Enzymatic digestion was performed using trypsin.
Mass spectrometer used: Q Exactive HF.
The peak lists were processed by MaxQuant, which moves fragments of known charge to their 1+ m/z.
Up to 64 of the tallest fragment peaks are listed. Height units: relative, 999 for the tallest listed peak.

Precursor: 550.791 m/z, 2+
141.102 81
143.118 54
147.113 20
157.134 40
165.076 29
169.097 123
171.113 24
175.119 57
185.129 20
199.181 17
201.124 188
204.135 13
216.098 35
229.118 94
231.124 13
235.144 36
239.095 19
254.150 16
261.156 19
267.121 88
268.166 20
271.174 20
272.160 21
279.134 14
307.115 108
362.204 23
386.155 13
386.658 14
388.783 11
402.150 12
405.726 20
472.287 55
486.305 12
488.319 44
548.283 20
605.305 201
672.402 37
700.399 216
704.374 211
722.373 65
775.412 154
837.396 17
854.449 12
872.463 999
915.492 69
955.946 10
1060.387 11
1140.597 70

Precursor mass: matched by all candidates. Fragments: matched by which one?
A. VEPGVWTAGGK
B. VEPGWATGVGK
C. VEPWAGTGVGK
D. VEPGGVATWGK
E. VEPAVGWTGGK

E - VEPAVGWTGGK.

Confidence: 99%
Fragment matches: y1 +K 147.113; y2 +G 204.135; y3 +G 261.156; y4 +T 362.204; y5 +W 548.283; y6 +G 605.305; y7 +V 704.374; y8 +A 775.412; y9 +P 872.463; b2 +VE 229.118; y9-H2O 854.449; a2 201.124; PA-CO internal 141.102; AV-CO internal 143.118; PA internal 169.097; AV internal 171.113; TGG internal 216.098; PAV internal 268.166